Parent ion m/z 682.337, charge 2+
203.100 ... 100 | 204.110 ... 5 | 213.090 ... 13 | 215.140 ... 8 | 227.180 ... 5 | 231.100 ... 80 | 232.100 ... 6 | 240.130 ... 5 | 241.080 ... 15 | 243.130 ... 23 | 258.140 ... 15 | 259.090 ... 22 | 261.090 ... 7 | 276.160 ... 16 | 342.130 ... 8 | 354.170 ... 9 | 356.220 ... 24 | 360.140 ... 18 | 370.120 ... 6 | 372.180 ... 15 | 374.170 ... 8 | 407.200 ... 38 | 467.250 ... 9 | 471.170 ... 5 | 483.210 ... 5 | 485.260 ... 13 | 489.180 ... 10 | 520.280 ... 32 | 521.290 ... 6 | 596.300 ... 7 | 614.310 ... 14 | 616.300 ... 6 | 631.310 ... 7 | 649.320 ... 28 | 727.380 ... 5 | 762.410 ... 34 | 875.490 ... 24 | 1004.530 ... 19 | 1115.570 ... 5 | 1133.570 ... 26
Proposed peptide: TEEELLEIMEK
P(correct): 60%
Other possibilities: TEEEILEIMEK (prob. 40%)
Assigned peaks (top candidate): a2 at 203.100 | b2-H2O at 213.090 | b2 at 231.100 | internal-EE-H2O at 241.080 | y2-H2O at 258.140 | internal-EE at 259.090 | internal-ME at 261.090 | y2 at 276.160 | b3-H2O at 342.130 | internal-ELL at 356.220 | b3 at 360.140 | y3 at 407.200 | b4-H2O at 471.170 | internal-EELL at 485.260 | b4 at 489.180 | y4 at 520.280 | y5-H2O at 631.310 | y5 at 649.320 | y6 at 762.410 | y7 at 875.490 | y8 at 1004.530 | y9-H2O at 1115.570 | y9 at 1133.570

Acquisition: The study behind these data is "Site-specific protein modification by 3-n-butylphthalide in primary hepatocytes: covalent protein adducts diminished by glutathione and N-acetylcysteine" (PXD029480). The origin of the sample is Rattus norvegicus. Primary rat hepatocyte proteins digested and analysed by LC-MS/MS on a Q Exactive HF-X to identify 3-OH-NBP-modified Cys, Lys and Ser sites. Protein cleavage by trypsin. Instrument for these spectra: Q Exactive HF-X.